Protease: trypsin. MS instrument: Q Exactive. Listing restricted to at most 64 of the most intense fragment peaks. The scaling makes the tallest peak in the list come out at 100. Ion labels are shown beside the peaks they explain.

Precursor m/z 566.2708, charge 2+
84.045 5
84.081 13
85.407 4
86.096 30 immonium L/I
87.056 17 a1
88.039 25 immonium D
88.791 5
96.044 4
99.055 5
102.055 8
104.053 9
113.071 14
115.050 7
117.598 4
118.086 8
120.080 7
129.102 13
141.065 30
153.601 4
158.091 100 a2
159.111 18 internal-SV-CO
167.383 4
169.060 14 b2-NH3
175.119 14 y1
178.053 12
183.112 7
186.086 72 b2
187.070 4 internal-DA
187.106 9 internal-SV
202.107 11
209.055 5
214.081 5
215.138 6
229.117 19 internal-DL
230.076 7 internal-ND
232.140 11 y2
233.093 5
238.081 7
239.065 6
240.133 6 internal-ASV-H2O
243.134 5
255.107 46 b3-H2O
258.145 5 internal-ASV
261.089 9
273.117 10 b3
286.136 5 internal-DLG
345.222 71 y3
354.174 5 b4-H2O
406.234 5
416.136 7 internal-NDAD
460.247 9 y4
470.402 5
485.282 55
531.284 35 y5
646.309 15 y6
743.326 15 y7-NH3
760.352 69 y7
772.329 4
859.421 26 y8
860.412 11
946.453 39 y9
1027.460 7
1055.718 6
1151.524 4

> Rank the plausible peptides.
NASVNDADLGR, 99%

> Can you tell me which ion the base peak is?
The peak at m/z 158.091 belongs to a2, i.e. the first 2 residues (NA), charge 1+, minus CO.

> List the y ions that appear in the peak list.
y1, y2, y3, y4, y5, y6, y7, y8 and y9.

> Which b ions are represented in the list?
b2 and b3.